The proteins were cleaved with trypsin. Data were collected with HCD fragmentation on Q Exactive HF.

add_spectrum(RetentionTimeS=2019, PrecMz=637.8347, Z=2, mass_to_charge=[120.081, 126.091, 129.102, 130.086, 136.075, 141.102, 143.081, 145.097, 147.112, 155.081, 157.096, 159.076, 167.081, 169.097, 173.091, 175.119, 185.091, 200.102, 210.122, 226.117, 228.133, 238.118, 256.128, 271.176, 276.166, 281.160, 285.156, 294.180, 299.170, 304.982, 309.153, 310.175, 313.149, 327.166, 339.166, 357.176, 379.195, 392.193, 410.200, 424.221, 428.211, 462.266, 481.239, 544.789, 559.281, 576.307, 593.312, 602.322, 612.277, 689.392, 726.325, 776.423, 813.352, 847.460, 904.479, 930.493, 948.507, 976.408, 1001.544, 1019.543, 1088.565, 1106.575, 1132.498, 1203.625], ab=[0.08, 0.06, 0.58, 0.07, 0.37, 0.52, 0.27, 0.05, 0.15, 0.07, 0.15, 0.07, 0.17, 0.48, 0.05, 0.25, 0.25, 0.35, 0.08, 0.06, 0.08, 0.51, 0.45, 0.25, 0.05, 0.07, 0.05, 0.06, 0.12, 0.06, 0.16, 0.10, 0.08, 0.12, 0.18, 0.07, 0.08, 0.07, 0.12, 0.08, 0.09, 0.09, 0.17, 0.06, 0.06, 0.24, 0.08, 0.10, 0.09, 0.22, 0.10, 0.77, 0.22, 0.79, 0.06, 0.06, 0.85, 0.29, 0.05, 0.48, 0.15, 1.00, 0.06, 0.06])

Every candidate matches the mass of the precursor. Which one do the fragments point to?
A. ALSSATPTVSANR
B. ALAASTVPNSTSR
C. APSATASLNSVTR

C

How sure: very strong, 99%
Explained peaks: 1106.575 (y11) | 948.507 (y9) | 847.460 (y8) | 776.423 (y7) | 141.102 (a2) | 238.118 (b3-H2O) | 169.097 (b2) | 1019.543 (y10) | 256.128 (b3) | 185.091 (internal PS) | 175.119 (y1) | 576.307 (y5) | 689.392 (y6) | 481.239 (b6-H2O) | 167.081 (internal PS-H2O) | 309.153 (b4-H2O) | 1088.565 (y11-H2O) | 157.096 (internal PS-CO) | 410.200 (b5-H2O) | 327.166 (b4) | 299.170 (a4) | 602.322 (y12 2+) | 462.266 (y4) | 428.211 (b5) | 593.312 (y12-H2O 2+) | 228.133 (a3) | 357.176 (internal PSAT) | 155.081 (internal AT-H2O) | 159.076 (internal SA) | 544.789 (y11-H2O 2+) | 930.493 (y9-H2O) | 559.281 (y5-NH3) | 1203.625 (y12) | 276.166 (y2) | 173.091 (internal AT) | 145.097 (internal AT-CO)